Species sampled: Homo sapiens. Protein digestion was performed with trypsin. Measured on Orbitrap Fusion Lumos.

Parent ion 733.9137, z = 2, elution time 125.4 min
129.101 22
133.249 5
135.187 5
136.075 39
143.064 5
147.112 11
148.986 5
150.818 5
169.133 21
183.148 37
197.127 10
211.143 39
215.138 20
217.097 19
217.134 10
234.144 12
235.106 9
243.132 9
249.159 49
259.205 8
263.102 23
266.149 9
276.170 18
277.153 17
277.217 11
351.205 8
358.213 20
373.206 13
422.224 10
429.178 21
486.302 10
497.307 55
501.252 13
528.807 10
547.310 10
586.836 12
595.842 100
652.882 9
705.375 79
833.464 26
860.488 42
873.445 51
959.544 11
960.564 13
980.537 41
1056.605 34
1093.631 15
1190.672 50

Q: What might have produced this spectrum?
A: YLPLFKPSVSTSK [0.99]

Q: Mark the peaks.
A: 147.112 = y1 | 234.144 = y2 | 422.224 = y4 | 705.375 = y7 | 833.464 = y8 | 980.537 = y9 | 1093.631 = y10 | 547.310 = y10++ | 1190.672 = y11 | 595.842 = y11++ | 277.153 = b2 | 129.101 = y1-H2O | 586.836 = y11-H2O++ | 249.159 = a2 | 183.148 = internal-LP-CO | 211.143 = internal-LP | 276.170 = internal-FK | 358.213 = internal-PLF | 136.075 = imm. Y

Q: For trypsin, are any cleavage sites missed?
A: No site was missed.

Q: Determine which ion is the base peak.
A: It is y11++ at m/z 595.842: the last 11 residues (PLFKPSVSTSK), charge 2+.

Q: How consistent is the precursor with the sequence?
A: Theoretical m/z 733.9163; mass error -3.6 ppm.